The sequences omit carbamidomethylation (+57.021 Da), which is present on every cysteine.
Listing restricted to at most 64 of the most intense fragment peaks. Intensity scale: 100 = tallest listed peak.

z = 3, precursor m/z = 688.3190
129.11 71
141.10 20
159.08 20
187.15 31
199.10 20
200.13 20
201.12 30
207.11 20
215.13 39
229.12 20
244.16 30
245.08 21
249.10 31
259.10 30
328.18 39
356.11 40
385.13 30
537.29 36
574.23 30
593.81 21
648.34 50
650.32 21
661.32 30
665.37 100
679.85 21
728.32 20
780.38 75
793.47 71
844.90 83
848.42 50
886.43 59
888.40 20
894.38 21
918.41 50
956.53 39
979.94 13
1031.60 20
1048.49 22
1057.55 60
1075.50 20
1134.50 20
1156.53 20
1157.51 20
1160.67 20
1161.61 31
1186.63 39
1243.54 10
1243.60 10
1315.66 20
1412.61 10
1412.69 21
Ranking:
1. NLM(ox)EEDEETYKKQFSR | 0.99
Chemical formula: C87H135N23O33S
Calculated monoisotopic mass: 2061.9313 Da
Error: +1.9 ppm
Explained intensity: 34%
Backbone bonds with an ion: 8 of 15
Measured neutral mass: 2061.935 Da
Fragment assignments:
- 665.37: y5
- 844.90: y13^2
- 780.38: y12^2
- 793.47: y6
- 648.34: y5-17
- 918.41: y14^2
- 956.53: y7
- 1186.63: y9
- 593.81: y9^2
- 1412.69: y11-18
- 1315.66: y10

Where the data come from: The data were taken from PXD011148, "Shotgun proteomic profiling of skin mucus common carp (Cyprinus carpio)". This sample is of Cyprinus carpio origin. Recorded for this sample: material: skin mucus; treatment: Ichthyophthirius multifiliis exposure by cohabitation; time: 9 days post-exposure; group: exposed 9 days. Protease used: trypsin. Acquired on TripleTOF 5600.